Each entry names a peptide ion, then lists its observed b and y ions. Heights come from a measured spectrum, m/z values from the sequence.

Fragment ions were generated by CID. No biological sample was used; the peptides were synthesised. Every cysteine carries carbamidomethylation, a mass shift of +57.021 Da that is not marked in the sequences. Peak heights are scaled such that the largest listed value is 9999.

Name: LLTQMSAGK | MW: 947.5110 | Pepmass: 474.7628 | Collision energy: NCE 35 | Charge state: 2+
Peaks
204.134(300) y2
227.175(2300) b2
275.171(300) y3
328.223(500) b3
362.203(2099) y4
418.221(400) y8^2
456.282(400) b4
493.244(900) y5
587.322(300) b5
621.302(1000) y6
674.354(300) b6
722.350(9999) y7
745.391(200) b7
835.434(400) y8

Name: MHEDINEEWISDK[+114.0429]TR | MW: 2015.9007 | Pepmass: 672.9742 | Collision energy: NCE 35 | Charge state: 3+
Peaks
269.107(900) b2
276.167(600) y2
360.685(600) y5^2
398.149(400) b3
417.227(1000) y6^2
435.177(200) b7^2
499.698(400) b8^2
510.267(1400) y7^2
513.176(200) b4
518.305(1100) y3
574.788(900) y8^2
592.737(3200) b9^2
626.260(800) b5
633.331(1899) y4
649.280(1400) b10^2
692.796(300) b11^2
696.331(200) y10^2
720.363(9999) y5
740.303(400) b6
750.309(200) b12^2
752.873(200) y11^2
810.387(300) y12^2
833.448(2900) y6
869.346(900) b7
871.378(300) b13^2
874.908(3000) y13^2
921.902(700) b14^2
943.437(300) y14^2
998.388(2900) b8
1019.527(1000) y7
1148.569(100) y8
1184.468(1700) b9
1297.552(200) b10

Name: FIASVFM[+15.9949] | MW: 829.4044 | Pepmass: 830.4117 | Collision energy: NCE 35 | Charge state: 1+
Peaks
261.160(526) b2
313.122(9999) y2
332.197(1578) b3
412.190(2236) y3
419.229(658) b4
499.222(5263) y4
518.297(6186) b5
570.259(6313) y5
665.366(5263) b6
683.343(526) y6

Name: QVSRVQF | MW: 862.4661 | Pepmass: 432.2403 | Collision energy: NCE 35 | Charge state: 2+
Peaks
166.086(9999) y1
228.134(3020) b2
285.672(377) b5^2
294.145(3396) y2
318.677(377) y5^2
349.701(4904) b6^2
368.211(377) y6^2
393.213(1510) y3
471.267(566) b4
549.314(566) y4
570.336(2075) b5
636.346(6225) y5
698.394(944) b6

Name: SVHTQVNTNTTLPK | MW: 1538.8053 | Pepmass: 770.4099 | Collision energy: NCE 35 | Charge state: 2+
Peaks
244.166(1944) y2
324.167(1111) b3
357.250(417) y3
425.214(833) b4
458.297(278) y4
553.273(1528) b5
559.345(417) y5
608.830(139) y11^2
652.341(1805) b6
673.388(555) y6
677.360(9999) y12^2
726.894(278) y13^2
867.432(278) b8
888.479(3610) y8
981.475(278) b9
987.547(3332) y9
1082.522(417) b10
1115.605(2361) y10
1183.570(555) b11
1216.653(3610) y11
1296.654(4582) b12

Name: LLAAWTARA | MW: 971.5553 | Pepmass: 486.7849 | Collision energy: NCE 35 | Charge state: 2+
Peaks
227.175(4199) b2
246.156(500) y2
298.213(2099) b3
302.664(200) y5^2
317.193(1200) y3
369.250(2600) b4
373.701(500) y7^2
418.241(2800) y4
430.243(300) y8^2
442.261(6201) b8^2
555.329(1600) b5
604.320(4899) y5
656.377(600) b6
675.357(2600) y6
727.414(300) b7
746.394(9999) y7
859.478(200) y8

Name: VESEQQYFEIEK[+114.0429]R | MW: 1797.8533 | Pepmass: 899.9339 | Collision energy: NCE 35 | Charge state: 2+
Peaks
316.150(200) b3
417.257(3401) y2
445.193(400) b4
468.251(300) y6^2
546.299(6601) y3
573.251(1000) b5
613.812(300) y8^2
659.383(5800) y4
677.841(400) y9^2
701.310(900) b6
742.362(700) y10^2
785.878(9999) y11^2
788.426(5898) y5
850.400(1400) y12^2
864.373(2700) b7
935.495(8100) y6
1011.442(1200) b8
1098.558(6699) y7
1140.484(1100) b9
1226.616(3701) y8
1253.568(1800) b10
1354.675(1500) y9
1382.611(900) b11
1570.750(400) y11
1624.749(1200) b12

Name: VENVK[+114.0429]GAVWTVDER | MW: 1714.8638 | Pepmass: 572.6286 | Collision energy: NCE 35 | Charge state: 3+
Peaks
175.119(200) y1
229.118(1999) b2
304.162(4399) y2
310.156(500) y5^2
342.687(500) b5^2
343.161(1999) b3
371.198(1300) b6^2
403.196(7900) y6^2
406.717(800) b7^2
419.188(3701) y3
442.230(7201) b4
452.730(1300) y7^2
456.251(5497) b8^2
488.248(300) y8^2
516.759(1300) y9^2
518.257(6801) y4
549.291(3701) b9^2
599.814(4099) b10^2
619.305(9999) y5
637.828(3200) y10^2
649.349(1500) b11^2
684.367(2400) b5
687.362(1300) y11^2
706.862(1400) b12^2
741.389(400) b6
744.384(7402) y12^2
771.383(200) b13^2
805.384(9301) y6
808.905(700) y13^2
812.426(2800) b7
904.452(900) y7
911.495(5000) b8
1032.511(500) y9
1097.574(500) b9

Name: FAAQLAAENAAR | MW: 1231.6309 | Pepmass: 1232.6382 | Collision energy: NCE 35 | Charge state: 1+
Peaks
418.208(400) b4
431.236(9599) y4
531.293(1400) b5
560.279(2099) y5
602.330(1800) b6
631.316(1400) y6
673.367(2300) b7
702.353(3000) y7
802.409(2900) b8
815.437(4099) y8
916.452(2700) b9
943.496(3501) y9
987.489(9999) b10
1014.533(4699) y10
1058.526(2900) b11
1085.570(1500) y11

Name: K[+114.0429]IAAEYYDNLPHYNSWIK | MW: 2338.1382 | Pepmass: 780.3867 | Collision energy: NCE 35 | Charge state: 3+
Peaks
260.197(200) y2
314.177(100) b5^2
356.229(1100) b2
427.266(1000) b3
446.276(200) y3
474.240(800) y7^2
477.240(100) b7^2
498.303(500) b4
522.767(2099) y8^2
533.308(700) y4
534.753(200) b8^2
579.309(200) y9^2
591.775(300) b9^2
627.346(600) b5
636.330(1300) y10^2
647.351(500) y5
648.317(600) b10^2
693.844(500) y11^2
696.843(200) b11^2
765.373(700) b12^2
790.409(500) b6
810.414(600) y6
846.904(200) b13^2
856.907(1500) y13^2
903.926(200) b14^2
921.428(1400) y14^2
947.473(600) y7
953.473(400) b7
956.947(1899) y15^2
992.465(9999) y16^2
1040.482(400) b16^2
1044.526(2800) y8
1049.007(400) y17^2
1068.500(700) b8
1097.024(500) b17^2
1157.610(200) y9
1182.543(400) b9
1271.653(100) y10
1295.627(500) b10
1386.680(200) y11